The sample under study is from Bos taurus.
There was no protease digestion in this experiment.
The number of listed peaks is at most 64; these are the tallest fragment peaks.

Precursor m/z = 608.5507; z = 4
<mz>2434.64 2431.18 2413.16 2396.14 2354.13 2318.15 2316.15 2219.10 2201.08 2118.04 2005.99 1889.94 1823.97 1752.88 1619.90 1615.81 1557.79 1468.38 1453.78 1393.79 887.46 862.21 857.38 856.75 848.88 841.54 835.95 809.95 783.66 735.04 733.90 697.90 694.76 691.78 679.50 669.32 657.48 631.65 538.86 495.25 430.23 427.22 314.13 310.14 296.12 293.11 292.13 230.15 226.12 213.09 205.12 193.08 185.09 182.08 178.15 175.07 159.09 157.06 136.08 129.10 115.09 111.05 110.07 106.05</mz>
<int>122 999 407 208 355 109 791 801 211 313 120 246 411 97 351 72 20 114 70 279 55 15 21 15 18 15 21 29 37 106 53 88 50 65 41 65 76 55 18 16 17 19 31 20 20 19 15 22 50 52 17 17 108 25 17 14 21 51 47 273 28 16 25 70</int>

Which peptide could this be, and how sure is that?
DPTLDHHWDLWKKTYGKQY
Probability correct: 0.99

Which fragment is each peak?
mz,ion
110.07,H immonium
136.08,Y immonium
159.09,W immonium
182.08,y1
185.09,a2
213.09,b2
292.13,y2-H2O
293.11,y2-NH3
296.12,b3-H2O
310.14,y2
314.13,b3
427.22,b4
495.25,y4
887.46,y7
1615.81,y12
1752.88,y13
1889.94,y14
2118.04,y16
2201.08,y17-H2O
2219.10,y17
2316.15,y18
2431.18,precursor